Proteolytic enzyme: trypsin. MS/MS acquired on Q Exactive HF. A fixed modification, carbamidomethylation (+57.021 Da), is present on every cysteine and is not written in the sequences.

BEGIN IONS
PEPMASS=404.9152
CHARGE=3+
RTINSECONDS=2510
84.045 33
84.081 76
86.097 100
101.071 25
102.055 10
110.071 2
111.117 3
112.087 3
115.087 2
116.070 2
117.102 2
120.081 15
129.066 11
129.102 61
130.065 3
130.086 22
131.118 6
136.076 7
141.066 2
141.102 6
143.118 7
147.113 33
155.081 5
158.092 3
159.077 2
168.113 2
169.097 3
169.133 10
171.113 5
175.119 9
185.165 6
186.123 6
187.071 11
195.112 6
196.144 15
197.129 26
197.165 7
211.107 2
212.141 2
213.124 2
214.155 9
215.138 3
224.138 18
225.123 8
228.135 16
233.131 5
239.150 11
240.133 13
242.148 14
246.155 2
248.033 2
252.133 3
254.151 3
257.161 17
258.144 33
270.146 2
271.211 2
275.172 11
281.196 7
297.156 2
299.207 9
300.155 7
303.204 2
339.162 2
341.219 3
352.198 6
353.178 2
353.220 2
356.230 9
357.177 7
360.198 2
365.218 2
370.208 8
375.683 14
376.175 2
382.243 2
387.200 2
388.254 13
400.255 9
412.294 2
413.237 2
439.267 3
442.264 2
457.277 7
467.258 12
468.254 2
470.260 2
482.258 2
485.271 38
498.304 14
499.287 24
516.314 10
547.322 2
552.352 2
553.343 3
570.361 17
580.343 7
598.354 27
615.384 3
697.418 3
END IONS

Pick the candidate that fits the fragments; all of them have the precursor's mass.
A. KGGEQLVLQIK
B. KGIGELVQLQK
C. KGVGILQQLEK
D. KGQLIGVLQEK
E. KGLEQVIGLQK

It's B: KGIGELVQLQK.

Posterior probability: 99%
Interpreted peaks:
* 84.045 = immonium E-H2O
* 84.081 = immonium K-NH3
* 86.097 = immonium L/I
* 101.071 = immonium Q
* 102.055 = immonium E
* 129.102 = y1-H2O
* 130.086 = y1-NH3
* 141.102 = b3-H2O(2+)
* 147.113 = y1
* 168.113 = b2-H2O
* 169.097 = b2-NH3
* 186.123 = b2
* 228.135 = int. GIG
* 257.161 = y2-H2O
* 258.144 = y2-NH3
* 271.211 = a3
* 275.172 = y2
* 281.196 = b3-H2O
* 299.207 = b3
* 300.155 = int. IGE
* 341.219 = int. LVQ
* 356.230 = b4
* 357.177 = int. GIGE
* 370.208 = int. QLQ
* 388.254 = y3
* 413.237 = int. IGEL
* 457.277 = a5
* 467.258 = b5-H2O
* 470.260 = int. ELVQ
* 485.271 = b5
* 498.304 = y4-H2O
* 499.287 = y4-NH3
* 516.314 = y4
* 570.361 = a6
* 580.343 = b6-H2O
* 598.354 = b6
* 615.384 = y5
* 697.418 = b7